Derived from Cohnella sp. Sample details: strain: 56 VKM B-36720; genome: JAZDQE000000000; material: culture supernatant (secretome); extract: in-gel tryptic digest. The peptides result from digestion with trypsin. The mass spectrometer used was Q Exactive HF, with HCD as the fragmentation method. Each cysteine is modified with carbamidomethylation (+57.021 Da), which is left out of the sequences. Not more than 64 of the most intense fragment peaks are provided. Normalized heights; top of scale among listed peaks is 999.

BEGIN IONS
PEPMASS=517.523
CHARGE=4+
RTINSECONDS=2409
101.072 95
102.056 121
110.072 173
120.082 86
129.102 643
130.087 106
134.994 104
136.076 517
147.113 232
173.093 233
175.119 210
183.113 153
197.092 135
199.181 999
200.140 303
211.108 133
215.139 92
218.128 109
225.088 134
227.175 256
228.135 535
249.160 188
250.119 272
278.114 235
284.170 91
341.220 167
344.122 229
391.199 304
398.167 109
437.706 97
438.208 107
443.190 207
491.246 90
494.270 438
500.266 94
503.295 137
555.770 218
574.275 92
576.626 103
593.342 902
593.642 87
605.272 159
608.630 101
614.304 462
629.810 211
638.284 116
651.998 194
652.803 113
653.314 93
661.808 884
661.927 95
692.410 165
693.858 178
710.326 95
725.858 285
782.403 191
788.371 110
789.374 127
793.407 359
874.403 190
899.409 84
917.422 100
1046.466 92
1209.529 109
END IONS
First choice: LLNYIKPDHVHVM(ox)MQGR (0.90); alternatively LLNYIKPDHVHVMM(ox)QGR (0.10)
The fragments leave the site open.
PTMs: oxidation on M13
Calculated mass: 2066.0554 Da
Matched intensity: 44%
Cleavages seen: 11 of 16
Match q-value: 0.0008
Measured neutral mass: 2066.063 Da
Explained peaks for the first candidate: 175.12 -> y1 +R, 491.25 -> y4 +MQG, 638.28 -> y5 +M(ox), 874.40 -> y7 +HV, 437.71 -> y7 2+, 555.77 -> y9 2+ +HV, 661.81 -> y11 2+ +PD, 725.86 -> y12 2+ +K, 782.40 -> y13 2+ +I, 614.30 -> y15 3+ +NY, 652.00 -> y16 3+ +L, 227.18 -> b2 +LL, 341.22 -> b3 +N, 574.28 -> y5-CH4SO, 629.81 -> y11-CH4SO 2+, 652.80 -> y11-H2O 2+, 693.86 -> y12-CH4SO 2+, 199.18 -> a2, 391.20 -> int. LNY, 101.07 -> imm(Q), 110.07 -> imm(H), 136.08 -> imm(Y), 438.21 -> y7 2+ isotope